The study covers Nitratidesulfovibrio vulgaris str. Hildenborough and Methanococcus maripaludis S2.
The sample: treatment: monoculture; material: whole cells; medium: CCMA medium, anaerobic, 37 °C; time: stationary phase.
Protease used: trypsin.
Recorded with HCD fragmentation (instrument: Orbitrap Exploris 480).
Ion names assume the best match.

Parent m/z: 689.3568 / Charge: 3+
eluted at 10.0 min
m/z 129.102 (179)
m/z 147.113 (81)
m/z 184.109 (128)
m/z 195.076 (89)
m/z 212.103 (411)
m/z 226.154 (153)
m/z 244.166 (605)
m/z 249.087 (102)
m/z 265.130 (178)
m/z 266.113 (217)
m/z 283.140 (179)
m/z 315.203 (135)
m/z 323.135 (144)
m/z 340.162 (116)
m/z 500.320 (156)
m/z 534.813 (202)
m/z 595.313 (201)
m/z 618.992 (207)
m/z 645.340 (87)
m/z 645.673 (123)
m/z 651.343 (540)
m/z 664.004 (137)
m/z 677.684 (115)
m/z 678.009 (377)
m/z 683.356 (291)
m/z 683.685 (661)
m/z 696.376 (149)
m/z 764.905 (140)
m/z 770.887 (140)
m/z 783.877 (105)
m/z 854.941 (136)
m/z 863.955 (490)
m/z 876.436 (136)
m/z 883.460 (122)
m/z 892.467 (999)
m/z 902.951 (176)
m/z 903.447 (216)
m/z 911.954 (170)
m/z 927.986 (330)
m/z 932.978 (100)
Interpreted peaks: 129.10 y1-18 | 147.11 y1 | 184.11 a2 | 195.08 b2-17 | 212.10 b2 | 226.15 y2-18 | 244.17 y2 | 265.13 b3-18 | 266.11 b3-17 | 283.14 b3 | 315.20 y3 | 323.14 b4-17 | 340.16 b4 | 500.32 y5 | 534.81 y10^2 | 595.31 y17^3 | 618.99 y18^3 | 651.34 y19^3 | 683.36 precursor-18^3 | 683.69 precursor-17^3 | 696.38 y13^2 | 764.91 y14^2 | 783.88 b15^2 | 863.96 y16^2 | 876.44 b17^2 | 883.46 y17-18^2 | 892.47 y17^2 | 902.95 b18-18^2 | 903.45 b18-17^2 | 911.95 b18^2 | 927.99 y18^2
What it could be:
1. NPAGPTHGHEIRPSDGKAPK 99%
Chemical formula: C88H140N30O28
Monoisotopic mass: 2065.0453 Da
Share of listed intensity explained: 86%
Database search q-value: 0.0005
Protein's organism: Methanococcus maripaludis
Order not shown by the fragments: P5-T6, G8-E10, I11-D15, G16-K17